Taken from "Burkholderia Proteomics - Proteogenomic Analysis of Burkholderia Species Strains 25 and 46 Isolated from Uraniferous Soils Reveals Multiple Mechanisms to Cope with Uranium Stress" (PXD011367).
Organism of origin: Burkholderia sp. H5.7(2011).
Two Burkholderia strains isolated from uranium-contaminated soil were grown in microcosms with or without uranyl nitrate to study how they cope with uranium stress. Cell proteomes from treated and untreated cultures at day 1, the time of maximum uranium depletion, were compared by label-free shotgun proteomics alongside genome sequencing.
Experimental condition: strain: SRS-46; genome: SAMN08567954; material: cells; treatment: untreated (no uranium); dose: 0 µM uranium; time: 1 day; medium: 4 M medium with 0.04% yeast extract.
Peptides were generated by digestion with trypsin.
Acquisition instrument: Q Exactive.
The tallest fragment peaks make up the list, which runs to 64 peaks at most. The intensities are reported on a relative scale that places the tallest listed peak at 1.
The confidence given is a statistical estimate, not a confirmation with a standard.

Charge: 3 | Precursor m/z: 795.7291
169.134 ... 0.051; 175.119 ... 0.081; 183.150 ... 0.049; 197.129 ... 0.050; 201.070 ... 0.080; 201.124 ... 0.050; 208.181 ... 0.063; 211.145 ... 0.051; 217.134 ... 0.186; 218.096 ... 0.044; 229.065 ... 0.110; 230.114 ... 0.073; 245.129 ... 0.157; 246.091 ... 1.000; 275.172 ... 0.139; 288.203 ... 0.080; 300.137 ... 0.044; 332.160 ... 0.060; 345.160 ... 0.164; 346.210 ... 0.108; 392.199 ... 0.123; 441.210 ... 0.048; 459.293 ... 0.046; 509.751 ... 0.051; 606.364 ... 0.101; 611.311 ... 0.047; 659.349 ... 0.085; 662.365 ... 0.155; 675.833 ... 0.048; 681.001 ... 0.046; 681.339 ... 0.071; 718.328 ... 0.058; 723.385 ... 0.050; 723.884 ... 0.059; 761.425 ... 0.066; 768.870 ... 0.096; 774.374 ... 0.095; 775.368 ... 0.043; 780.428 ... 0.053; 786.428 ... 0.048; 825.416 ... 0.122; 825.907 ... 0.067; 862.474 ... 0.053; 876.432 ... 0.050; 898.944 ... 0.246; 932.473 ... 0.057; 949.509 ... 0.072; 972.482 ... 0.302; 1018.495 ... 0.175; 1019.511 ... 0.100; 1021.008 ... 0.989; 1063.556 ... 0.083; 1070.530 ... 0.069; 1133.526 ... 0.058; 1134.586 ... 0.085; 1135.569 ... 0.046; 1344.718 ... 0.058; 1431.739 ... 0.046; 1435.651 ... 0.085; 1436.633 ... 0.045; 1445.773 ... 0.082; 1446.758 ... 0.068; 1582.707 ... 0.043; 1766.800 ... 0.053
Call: MNVPFFLADETRNEDFLAGAK (almost certain)
Modified residues: none | Molecular formula: C107H161N27O33S | Theoretical neutral mass: 2384.1471 Da | Precursor mass error: +7.7 ppm | Share of listed intensity explained: 60% | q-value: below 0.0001 | Precursor neutral mass: 2384.165 Da
Peak annotations: [(246.09, "b2"), (1021.01, "y18(2+)"), (972.48, "y17(2+)"), (898.94, "y16(2+)"), (217.13, "internal PF-CO"), (345.16, "b3"), (245.13, "internal PF"), (275.17, "y3"), (392.20, "internal PFF"), (825.42, "y15(2+)"), (229.07, "b2-NH3"), (346.21, "y4"), (606.36, "y6"), (768.87, "y14(2+)"), (1070.53, "y19(2+)"), (169.13, "internal VP-CO"), (201.12, "y2-NH3"), (197.13, "internal VP"), (675.83, "y12(2+)"), (611.31, "y11(2+)"), (459.29, "y5"), (218.10, "a2")]